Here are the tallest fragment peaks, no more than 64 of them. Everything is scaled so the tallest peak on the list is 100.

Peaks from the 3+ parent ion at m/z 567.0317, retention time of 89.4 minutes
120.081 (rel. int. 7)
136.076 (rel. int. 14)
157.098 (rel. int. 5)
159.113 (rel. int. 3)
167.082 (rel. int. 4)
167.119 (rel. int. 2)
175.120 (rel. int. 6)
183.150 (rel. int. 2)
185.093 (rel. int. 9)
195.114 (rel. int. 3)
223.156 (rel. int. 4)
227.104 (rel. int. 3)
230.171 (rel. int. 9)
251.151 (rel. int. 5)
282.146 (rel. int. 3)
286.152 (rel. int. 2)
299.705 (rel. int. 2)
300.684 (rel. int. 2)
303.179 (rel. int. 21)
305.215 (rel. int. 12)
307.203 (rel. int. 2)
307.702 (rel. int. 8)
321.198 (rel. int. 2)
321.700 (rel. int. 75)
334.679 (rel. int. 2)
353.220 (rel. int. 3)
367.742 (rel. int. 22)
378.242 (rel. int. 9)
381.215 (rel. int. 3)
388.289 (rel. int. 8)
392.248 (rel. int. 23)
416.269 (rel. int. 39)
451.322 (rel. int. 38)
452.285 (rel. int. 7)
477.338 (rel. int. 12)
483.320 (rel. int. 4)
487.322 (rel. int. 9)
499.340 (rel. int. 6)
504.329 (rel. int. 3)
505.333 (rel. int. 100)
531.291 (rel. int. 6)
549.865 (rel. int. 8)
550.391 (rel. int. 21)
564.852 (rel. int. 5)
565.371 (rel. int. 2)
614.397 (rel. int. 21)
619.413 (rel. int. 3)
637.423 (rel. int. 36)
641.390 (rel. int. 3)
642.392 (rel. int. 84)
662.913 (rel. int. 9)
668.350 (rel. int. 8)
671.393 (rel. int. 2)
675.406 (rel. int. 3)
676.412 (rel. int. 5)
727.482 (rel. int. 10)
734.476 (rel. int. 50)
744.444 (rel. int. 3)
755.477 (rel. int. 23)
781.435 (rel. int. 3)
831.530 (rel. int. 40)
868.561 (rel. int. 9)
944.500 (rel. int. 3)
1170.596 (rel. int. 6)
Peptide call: (tmtpro)-SIHILPPSVK(tmtpro), 99%
Mods: a TMTpro tag on the N-terminus and a TMTpro tag on K10
Backbone bonds with an ion: 9 of 9
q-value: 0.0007
Protein's organism: Mus musculus
Stretches of unproven order: none
Ion assignments: y1 = 451.32, y2 = 550.39, y3 = 637.42, y4 = 734.48, y4^2 = 367.74, y5 = 831.53, y5^2 = 416.27, b1 = 392.25, b2 = 505.33, b3 = 642.39, b3^2 = 321.70, b4 = 755.48, b4^2 = 378.24, b5 = 868.56, y3-H2O = 619.41, b2-H2O = 487.32, a2 = 477.34, a3 = 614.40, a4 = 727.48, int. PS-CO = 157.10, int. PS-H2O = 167.08, int. PP-CO = 167.12, int. PS = 185.09, int. PP = 195.11, int. IH-CO = 223.16, int. IH = 251.15, int. PPS = 282.15, int. PPSV = 381.22, whole tag = 305.22

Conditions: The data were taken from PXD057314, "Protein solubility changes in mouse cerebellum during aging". This one is from Mus musculus. The study examines how protein solubility in mouse cerebellum changes with age, profiling soluble and insoluble (insolubilome) tissue fractions. Samples were pooled in one 18-plex TMT set, and each run is one basic pH reverse phase fraction of that pooled mix. Sample conditions: run type: fraction series; material: cerebellum; fraction: 30. Enzyme used for proteolysis: trypsin. Measured on Orbitrap Exploris 480 (HCD).